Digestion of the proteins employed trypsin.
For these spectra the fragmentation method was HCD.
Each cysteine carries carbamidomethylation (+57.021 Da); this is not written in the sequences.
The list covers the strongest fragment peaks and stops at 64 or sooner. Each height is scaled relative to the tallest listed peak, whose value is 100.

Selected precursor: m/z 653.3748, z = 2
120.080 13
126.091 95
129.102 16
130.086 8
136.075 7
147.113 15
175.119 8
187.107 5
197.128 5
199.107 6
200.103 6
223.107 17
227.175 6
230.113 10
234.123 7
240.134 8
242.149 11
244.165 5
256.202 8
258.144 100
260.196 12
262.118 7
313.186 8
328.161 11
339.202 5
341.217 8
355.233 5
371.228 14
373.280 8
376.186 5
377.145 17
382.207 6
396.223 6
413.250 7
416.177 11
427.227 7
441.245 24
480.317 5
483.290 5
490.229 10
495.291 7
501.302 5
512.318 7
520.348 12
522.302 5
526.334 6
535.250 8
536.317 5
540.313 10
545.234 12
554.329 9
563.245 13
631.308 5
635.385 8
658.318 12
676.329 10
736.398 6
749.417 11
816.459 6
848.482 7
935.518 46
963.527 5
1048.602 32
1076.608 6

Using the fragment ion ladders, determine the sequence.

The precursor, m/z 653.3748 with charge state 2+, has neutral mass 1304.735 Da.

The y series goes from the C-terminus, and its starting value is water plus a proton (19.018):
y1 147.113: +128.095 = K
y2 260.196: +113.083 = L/I
y3 373.280: +113.084 = L/I
y4 520.348: +147.068 = F
y6 749.417: +229.069 = a gap consistent with D + N
y7 848.482: +99.065 = V
y8 935.518: +87.036 = S
y9 1048.602: +113.084 = L/I
Final y -> MH+: 257.14 = a gap consistent with E + K, or R + T

Series: b; read from: N-terminus; start: a proton (1.007):
b2 258.144: +257.137 = a gap consistent with E + K, or R + T
b3 371.228: +113.084 = L/I

The steps fix <257.137>LSV<229.069>FLLK, where a mass stands for residues that they leave open. L = Leu or Ile.

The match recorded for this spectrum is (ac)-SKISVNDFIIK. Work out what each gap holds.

The gap of 257.137 is (ac)-SK, calculated 257.138.
The gap of 229.069 is ND, calculated 229.070.
The peptide's calculated mass is 1304.734 Da.

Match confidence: confident
Interpreted peaks: b2 258.144 | y8 935.518 | y9 1048.602 | NDF internal 377.145 | y1-H2O 129.102 | y1 147.113 | b3 371.228 | immonium F 120.080 | y2 260.196 | y4 520.348 | SVND internal 416.177 | y6 749.417 | NDFI internal 490.229 | y3 373.280 | y1-NH3 130.086 | b2-H2O 240.134 | y7 848.482 | DFI internal 376.186